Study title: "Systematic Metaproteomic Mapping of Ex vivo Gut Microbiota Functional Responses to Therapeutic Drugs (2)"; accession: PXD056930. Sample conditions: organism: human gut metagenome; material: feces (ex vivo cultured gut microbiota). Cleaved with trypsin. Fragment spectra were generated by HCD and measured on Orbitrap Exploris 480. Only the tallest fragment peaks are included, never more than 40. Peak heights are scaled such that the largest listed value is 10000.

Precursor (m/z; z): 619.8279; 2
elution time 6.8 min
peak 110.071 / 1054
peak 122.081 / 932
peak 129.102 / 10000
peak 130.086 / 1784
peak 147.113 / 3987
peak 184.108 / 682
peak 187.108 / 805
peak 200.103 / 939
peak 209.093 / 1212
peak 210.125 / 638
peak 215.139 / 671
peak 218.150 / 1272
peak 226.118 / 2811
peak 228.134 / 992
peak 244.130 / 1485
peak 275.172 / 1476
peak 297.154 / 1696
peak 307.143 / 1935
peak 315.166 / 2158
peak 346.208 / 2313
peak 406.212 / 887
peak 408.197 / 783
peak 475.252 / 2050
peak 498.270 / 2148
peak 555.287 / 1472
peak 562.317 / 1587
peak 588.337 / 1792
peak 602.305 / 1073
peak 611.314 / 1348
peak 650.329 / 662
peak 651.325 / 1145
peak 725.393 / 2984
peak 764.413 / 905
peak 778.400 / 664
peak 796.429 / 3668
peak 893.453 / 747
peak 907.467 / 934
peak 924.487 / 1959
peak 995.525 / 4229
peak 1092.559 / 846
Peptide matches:
  DKAQAHIEAGAK | 99%
Formula: C52H87N17O18 | Bond coverage: 11 of 11 | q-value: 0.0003 | Measured neutral mass: 1237.641 Da
Ions assigned:
147.11	y1
218.15	y2
275.17	y3
346.21	y4
475.25	y5
588.34	y6
725.39	y7
796.43	y8
924.49	y9
995.53	y10
498.27	y10^2+
562.32	y11^2+
244.13	b2
315.17	b3
651.33	b6
764.41	b7
893.45	b8
1092.56	b11
129.10	y1-H2O
130.09	y1-NH3
907.47	y9-NH3
226.12	b2-H2O
297.15	b3-H2O
611.31	precursor-NH3^2+
200.10	int. AQ
408.20	int. AQAH
110.07	H immonium